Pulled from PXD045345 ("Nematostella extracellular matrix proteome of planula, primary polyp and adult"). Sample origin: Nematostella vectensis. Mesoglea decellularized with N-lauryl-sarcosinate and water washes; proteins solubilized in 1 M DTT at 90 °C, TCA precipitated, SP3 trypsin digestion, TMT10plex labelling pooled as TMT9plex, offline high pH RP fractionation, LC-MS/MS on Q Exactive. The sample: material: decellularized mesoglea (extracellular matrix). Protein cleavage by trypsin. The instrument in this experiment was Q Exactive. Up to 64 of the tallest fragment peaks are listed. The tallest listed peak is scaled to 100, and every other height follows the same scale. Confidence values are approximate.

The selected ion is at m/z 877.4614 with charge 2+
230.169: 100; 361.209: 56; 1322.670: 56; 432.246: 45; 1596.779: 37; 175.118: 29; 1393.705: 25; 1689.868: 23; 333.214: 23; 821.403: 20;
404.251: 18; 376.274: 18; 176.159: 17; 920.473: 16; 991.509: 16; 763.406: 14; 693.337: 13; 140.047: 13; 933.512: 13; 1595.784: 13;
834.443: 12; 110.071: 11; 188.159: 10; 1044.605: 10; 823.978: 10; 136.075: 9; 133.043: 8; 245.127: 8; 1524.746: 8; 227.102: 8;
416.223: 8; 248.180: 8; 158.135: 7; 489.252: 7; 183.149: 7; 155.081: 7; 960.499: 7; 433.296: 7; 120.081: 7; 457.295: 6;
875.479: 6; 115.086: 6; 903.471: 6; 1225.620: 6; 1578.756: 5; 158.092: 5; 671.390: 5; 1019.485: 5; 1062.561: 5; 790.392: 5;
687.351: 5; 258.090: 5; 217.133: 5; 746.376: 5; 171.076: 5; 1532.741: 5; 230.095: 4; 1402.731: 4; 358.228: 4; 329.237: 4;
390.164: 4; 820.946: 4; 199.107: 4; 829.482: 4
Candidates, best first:
#1 [TMT6plex]-MAP[Oxidation]FEVAPFVSSAR - 99%
Backbone bonds with an ion: 7 of 13 | From protein: Uncharacterized protein (NEMVEDRAFT_v1g230812, A7SS28) | Protein's organism: Nematostella vectensis | Precursor neutral mass: 1752.908 Da | Order not fixed by the main ion series: P3-F4, P8-A13
Interpreted peaks: imm F = 120.081, y1-17 = 158.092, y1 = 175.118, int. PF-28 = 217.133, cleaved tag = 230.169, int. PF = 245.127, a1 = 333.214, b1 = 361.209, int. P[Oxidation]FE = 390.164, a2 = 404.251, b2 = 432.246, y7-17 = 746.376, y7 = 763.406, b5 = 821.403, y8 = 834.443, b6 = 920.473, y9 = 933.512, b7 = 991.509, y10 = 1062.561, y12 = 1322.670, y13 = 1393.705